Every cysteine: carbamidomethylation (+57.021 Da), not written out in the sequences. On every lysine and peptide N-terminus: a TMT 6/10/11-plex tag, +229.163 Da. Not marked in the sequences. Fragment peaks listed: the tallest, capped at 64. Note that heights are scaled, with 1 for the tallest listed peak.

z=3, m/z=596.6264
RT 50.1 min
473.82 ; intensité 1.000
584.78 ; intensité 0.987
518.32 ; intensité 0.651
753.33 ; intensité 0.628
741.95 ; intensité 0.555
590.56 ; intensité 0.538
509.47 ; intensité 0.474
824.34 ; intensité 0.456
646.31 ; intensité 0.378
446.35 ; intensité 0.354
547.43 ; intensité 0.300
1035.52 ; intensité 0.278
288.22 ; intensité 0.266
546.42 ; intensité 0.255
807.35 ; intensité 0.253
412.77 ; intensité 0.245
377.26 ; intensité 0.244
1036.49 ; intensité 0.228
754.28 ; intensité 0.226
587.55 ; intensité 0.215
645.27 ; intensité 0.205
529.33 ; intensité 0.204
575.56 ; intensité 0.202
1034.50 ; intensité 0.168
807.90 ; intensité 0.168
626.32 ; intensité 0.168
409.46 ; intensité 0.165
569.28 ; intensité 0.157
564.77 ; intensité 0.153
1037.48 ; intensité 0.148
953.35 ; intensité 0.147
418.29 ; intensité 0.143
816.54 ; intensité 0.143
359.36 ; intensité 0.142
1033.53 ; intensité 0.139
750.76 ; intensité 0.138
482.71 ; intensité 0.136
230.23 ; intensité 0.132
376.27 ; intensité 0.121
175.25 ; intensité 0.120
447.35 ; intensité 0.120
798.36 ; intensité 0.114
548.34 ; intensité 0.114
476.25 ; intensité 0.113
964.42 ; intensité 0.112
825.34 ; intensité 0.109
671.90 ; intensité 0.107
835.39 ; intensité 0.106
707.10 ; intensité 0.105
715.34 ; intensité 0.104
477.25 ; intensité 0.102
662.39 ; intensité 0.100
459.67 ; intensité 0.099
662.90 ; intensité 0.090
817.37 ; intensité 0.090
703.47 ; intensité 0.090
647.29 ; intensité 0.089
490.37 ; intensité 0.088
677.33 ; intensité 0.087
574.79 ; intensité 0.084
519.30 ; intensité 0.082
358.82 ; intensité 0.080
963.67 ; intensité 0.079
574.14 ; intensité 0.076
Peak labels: y1 +R 175.25, y2 +L 288.22, y3 +A 359.36, y4 +S 446.35, y6 +CM(+15.99) 753.33, y7 +A 824.34, y7²⁺ 412.77, y8 +E 953.35, b1 +F 377.26, b2 +V 476.25, b4 +NS 677.33, b6 +GT 835.39, b7 +E 964.42, b7²⁺ 482.71, b8 +A 1035.52, b8²⁺ 518.32, b10²⁺ +CM(+15.99) 671.90, b11²⁺ +S 715.34, b12²⁺ +A 750.76, b7-H2O²⁺ 473.82, b8-H2O²⁺ 509.47, b10-H2O²⁺ 662.90, b12-H2O²⁺ 741.95, b13-H2O²⁺ 798.36, b13²⁺ or y7-NH3 807.35, y4+i 447.35, y6+i 754.28, y7+i 825.34, b8+i 1036.49
Likeliest peptide: FVNSGTEACM(+15.99)SALR - 0.99
PTMs: oxidation on M10
Elemental formula: C71[13C]4H123N20[15N]O25S2
Calculated monoisotopic mass: 1786.8545 Da
Bond coverage: 10 of 13
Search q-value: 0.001

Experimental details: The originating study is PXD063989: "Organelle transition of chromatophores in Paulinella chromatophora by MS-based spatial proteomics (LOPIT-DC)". The sample material stems from Paulinella chromatophora. Conditions of this sample: material: cells; channels: 10 differential centrifugation fractions plus whole cell lysate. Proteolytic enzyme: trypsin. Fragmentation: CID; instrument: Orbitrap Fusion Lumos. MS2 resolution: low (0.5 m/z tolerance).